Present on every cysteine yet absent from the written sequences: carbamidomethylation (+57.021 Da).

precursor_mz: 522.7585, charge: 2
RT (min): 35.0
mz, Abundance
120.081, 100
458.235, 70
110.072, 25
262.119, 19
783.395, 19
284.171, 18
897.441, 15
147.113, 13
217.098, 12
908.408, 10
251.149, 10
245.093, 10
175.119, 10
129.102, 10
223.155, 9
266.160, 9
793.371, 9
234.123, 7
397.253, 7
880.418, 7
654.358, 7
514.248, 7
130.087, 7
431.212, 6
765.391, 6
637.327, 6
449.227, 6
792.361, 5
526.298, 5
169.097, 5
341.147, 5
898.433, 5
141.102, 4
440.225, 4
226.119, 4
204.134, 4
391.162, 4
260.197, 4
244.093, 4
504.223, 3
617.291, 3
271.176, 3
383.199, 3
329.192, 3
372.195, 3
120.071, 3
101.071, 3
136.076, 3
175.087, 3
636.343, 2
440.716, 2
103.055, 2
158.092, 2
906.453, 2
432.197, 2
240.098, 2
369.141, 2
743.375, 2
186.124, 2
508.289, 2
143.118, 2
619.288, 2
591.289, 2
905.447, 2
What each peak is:
147.113: y1 +K
284.171: y2 +H
397.253: y3 +L
526.298: y4 +E
654.358: y5 +Q
783.395: y6 +E
897.441: y7 +N
449.227: y7 2+
262.119: b2 +FN
391.162: b3 +E
129.102: y1-H2O
130.087: y1-NH3
266.160: y2-H2O
508.289: y4-H2O
636.343: y5-H2O
637.327: y5-NH3
765.391: y6-H2O
383.199: y6-H2O 2+
880.418: y7-NH3
440.225: y7-H2O 2+
440.716: y7-NH3 2+
245.093: b2-NH3
234.123: a2
514.248: precursor-NH3 2+
223.155: int(LH-CO)
244.093: int(NE)
251.149: int(LH)
101.071: imm(Q)
110.072: imm(H)
120.081: imm(F)
Possible peptides: {"FNEQELHK": 0.99}
Calculated monoisotopic mass: 1043.5036 Da | Error: -1.1 ppm | Bonds covered: 7 of 7 | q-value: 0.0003 | Residues whose order the peaks leave open: none

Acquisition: The peptides result from digestion with trypsin. Peptides were fragmented with HCD.